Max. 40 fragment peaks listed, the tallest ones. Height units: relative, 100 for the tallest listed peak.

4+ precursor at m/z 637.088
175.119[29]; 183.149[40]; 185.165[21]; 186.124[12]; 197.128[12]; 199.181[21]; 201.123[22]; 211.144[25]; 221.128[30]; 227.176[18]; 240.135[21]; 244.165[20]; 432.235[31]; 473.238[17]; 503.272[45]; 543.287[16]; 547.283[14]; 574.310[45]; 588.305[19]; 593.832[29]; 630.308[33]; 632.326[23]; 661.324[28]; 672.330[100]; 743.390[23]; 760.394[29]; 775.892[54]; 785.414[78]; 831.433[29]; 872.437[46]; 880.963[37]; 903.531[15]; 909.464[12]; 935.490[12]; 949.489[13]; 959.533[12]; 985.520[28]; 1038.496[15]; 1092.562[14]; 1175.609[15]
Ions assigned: [(175.119, "y1"), (183.149, "internal IP-28"), (201.123, "internal IS"), (211.144, "internal IP"), (473.238, "y4-17"), (543.287, "b5"), (547.283, "y5"), (588.305, "y11^2+"), (661.324, "y6"), (672.330, "b6"), (760.394, "y7"), (775.892, "y14^2+"), (785.414, "b7"), (831.433, "y8"), (872.437, "y16-17^2+"), (880.963, "y16^2+"), (959.533, "y9"), (1175.609, "y11")]
Possible identities:
1. SRGLEEIPIFDISEKAVNGVESR (99%)
Calculated mass: 2544.3184 Da
Intensity explained: 55%
Bond coverage: 11 of 22
Species: Mus musculus
Order not fixed by the main ion series: S1-E5, P8-I9, F10-I12, S13-E14, G19-S22

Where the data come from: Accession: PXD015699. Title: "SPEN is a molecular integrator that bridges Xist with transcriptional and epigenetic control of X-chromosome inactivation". organism=Mus musculus. Conditions of this sample: material: nuclear extract; extract: GFP-trap immunoprecipitate. Digestion protease: trypsin. Instrument: Q Exactive HF-X; fragmentation: HCD.